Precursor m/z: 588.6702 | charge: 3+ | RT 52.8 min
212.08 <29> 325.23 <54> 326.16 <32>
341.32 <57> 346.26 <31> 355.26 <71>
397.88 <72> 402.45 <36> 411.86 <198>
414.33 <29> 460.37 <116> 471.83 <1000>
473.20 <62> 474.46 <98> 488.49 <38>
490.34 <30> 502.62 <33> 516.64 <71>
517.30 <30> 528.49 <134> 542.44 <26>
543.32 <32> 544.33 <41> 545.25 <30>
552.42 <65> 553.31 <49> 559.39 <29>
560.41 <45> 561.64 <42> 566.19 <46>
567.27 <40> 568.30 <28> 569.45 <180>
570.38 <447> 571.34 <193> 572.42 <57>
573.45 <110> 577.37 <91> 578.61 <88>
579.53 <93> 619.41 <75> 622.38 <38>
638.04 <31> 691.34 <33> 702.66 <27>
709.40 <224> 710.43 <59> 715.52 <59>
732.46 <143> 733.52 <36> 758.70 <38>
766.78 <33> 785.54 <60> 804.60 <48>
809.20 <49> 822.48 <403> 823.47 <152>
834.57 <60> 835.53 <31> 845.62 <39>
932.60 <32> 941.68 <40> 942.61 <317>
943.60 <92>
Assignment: M[+15.9949]PLHTIIPLLQ[+0.9840]ELTK (good, 95%)
PTMs: oxidation on M1 and deamidation on Q11; Calculated monoisotopic mass: 1762.9903 Da; Precursor error: -0.9 ppm; Protein's organism: Homo sapiens; Observed mass: 1762.989 Da
Fragment matches:
411.86,b7++
460.37,b8++
471.83,y8++
490.34,y4
528.49,y9++
573.45,b10++
619.41,y5
638.04,b11++
709.40,b6
710.43,b6 iso1
732.46,y6
733.52,y6 iso1
822.48,b7
823.47,b7 iso1
845.62,y7
942.61,y8
943.60,y8 iso1

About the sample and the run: The biological material was derived from Homo sapiens. Recorded for this sample: strain: HEK293T; material: cells; treatment: bait: MALAT1-targeting guide RNA; method: CARPID proximity labelling, LC-MS/MS. Digestion of the proteins employed trypsin. Expect fragment mass errors of up to 0.5 m/z.